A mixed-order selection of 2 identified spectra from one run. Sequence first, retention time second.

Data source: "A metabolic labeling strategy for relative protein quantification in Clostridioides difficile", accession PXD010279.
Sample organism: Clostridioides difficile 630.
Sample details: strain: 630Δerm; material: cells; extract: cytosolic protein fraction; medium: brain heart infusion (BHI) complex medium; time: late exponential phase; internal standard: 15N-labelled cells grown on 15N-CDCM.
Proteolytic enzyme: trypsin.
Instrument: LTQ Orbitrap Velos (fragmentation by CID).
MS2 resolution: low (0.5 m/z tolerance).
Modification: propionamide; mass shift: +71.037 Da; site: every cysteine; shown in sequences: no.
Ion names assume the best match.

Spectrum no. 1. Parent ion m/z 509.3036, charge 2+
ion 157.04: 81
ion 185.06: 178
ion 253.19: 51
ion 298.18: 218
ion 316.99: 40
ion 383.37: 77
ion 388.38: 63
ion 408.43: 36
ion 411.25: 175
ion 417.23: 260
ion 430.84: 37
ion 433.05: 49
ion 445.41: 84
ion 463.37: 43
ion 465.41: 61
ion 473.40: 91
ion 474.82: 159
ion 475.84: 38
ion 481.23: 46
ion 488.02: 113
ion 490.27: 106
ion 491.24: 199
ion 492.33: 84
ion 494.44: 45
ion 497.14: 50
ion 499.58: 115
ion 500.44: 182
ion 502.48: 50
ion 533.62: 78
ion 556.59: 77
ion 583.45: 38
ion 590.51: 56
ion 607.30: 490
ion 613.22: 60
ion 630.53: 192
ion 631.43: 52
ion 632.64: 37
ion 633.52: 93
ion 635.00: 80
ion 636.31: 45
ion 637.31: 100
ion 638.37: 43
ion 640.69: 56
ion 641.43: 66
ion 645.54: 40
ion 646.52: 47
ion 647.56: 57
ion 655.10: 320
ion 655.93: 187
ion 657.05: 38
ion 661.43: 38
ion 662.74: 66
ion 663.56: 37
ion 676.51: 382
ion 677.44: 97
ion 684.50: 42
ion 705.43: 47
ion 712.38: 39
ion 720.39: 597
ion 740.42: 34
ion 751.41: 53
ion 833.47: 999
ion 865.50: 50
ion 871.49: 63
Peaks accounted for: 607.30 y(5), 720.39 y(6) +I, 833.47 y(7) +L, 417.23 y(7)(2+), 185.06 b(2) +AL, 298.18 b(3) +L, 411.25 b(4) +I, 641.43 b(6) +TE, 740.42 b(7) +V, 871.49 b(8) +M, 157.04 a(2), 500.44 prec-18(2+)
Call: ALLITEVMK
ID confidence: 0.99
Alternative assignments: n/a
RT: 63.5 min

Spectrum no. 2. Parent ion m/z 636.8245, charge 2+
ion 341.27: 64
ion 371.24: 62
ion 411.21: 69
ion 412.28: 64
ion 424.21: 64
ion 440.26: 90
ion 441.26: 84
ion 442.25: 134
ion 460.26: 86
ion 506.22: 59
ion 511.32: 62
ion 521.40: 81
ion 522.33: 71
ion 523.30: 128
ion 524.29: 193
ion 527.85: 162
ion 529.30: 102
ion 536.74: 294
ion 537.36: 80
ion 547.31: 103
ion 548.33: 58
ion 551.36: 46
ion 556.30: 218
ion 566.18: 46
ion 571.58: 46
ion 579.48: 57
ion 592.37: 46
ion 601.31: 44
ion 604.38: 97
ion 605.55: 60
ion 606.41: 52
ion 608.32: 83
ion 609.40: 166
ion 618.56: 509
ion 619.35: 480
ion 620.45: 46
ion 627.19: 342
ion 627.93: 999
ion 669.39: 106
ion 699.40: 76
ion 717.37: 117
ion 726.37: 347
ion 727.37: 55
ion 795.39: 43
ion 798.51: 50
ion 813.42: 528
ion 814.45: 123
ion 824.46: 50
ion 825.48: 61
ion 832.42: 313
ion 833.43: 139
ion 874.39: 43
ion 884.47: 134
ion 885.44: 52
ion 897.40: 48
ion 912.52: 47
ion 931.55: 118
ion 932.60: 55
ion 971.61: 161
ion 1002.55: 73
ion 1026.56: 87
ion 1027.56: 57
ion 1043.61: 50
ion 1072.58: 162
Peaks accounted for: 441.26 y(4), 556.30 y(5) +D, 669.39 y(6) +I, 726.37 y(7) +G, 813.42 y(8) +S, 884.47 y(9) +A, 971.61 y(10) +S, 1072.58 y(11) +T, 536.74 y(11)(2+), 460.26 b(5), 547.31 b(6) +S, 604.38 b(7) +G, 717.37 b(8) +I, 832.42 b(9) +D, 424.21 y(4)-17, 795.39 y(8)-18, 371.24 b(4)-18, 442.25 b(5)-18, 529.30 b(6)-18, 699.40 b(8)-18, 627.93 prec-18(2+), 727.37 y(7) M+1, 833.43 b(9) M+1
Call: SLTSASGIDALTH
ID confidence: 0.99
Alternative assignments: n/a
RT: 50.8 min